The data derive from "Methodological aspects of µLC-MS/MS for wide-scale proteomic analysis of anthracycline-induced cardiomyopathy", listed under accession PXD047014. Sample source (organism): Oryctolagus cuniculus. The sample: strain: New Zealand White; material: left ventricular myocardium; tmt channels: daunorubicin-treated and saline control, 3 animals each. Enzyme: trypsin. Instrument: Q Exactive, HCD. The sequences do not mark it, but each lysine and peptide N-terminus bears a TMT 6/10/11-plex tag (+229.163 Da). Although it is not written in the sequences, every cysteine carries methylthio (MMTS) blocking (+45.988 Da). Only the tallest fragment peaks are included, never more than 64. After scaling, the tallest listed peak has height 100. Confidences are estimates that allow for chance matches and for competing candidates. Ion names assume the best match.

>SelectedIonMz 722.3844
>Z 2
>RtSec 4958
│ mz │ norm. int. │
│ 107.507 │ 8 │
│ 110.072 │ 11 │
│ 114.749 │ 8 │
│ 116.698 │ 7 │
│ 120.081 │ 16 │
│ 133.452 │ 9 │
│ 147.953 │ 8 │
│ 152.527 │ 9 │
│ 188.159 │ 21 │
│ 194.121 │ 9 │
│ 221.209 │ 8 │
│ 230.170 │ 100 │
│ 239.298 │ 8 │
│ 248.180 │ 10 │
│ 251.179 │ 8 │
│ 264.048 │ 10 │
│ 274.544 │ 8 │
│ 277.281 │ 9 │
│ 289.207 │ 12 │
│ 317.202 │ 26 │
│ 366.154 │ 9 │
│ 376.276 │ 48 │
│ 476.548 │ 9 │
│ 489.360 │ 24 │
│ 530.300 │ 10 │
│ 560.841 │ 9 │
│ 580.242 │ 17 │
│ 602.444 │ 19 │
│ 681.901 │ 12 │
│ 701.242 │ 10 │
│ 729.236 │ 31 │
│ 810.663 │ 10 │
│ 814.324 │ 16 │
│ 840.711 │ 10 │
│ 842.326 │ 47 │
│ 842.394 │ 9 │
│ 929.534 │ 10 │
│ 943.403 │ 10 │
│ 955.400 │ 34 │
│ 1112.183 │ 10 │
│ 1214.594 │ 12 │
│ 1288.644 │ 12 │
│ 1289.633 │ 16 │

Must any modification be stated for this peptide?
No, none to report.

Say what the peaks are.
376.276 is y1 +K | 489.360 is y2 +L | 602.444 is y3 +L | 317.202 is b1 +S | 580.242 is b3 +CN | 729.236 is b4 +C | 842.326 is b5 +L | 955.400 is b6 +L | 289.207 is a1 | 701.242 is a4 | 814.324 is a5 | 230.170 is whole tag

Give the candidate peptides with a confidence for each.
SCNCLLLK [0.99]

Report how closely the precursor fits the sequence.
We calculate m/z 722.3835, so the error is +1.3 ppm.

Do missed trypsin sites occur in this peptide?
No, none.

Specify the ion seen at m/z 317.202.
The ion at m/z 317.202 is b1, corresponding to the first residue (S), charge 1+.

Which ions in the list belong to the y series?
y1, y2 and y3.